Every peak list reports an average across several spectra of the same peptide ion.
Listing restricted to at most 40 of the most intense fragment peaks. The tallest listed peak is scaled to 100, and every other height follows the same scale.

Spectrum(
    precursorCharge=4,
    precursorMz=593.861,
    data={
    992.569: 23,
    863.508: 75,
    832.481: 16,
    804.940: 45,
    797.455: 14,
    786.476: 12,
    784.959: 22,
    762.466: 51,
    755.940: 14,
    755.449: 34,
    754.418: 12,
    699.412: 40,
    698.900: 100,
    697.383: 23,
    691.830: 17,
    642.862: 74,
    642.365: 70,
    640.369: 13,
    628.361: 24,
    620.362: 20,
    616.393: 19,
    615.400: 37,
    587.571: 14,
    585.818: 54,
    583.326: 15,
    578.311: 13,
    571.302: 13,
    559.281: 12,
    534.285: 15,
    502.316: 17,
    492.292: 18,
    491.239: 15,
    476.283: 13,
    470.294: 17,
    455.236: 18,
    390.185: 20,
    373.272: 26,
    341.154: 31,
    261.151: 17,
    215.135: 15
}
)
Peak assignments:
373.272 → y3
502.316 → y4
615.400 → y5
762.466 → y6
863.508 → y7
585.818 → b10^2
642.365 → b11^2
698.900 → b12^2
755.449 → b13^2
797.455 → b14-NH3^2
215.135 → int(IT)
261.151 → int(FI)
341.154 → int(PWG)
491.239 → int(TFIE)
616.393 → y5 iso1
642.862 → b11^2 iso1
699.412 → b12^2 iso1
755.940 → b13^2 iso1
Call: LIVNRPHPWGLLITFIELIK, 90%
Mods: none | Cleavages seen: 8 of 19 | Order taken from the database: L1-G10, L18-K20

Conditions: Source organism: Zea mays. Fragmentation by CID.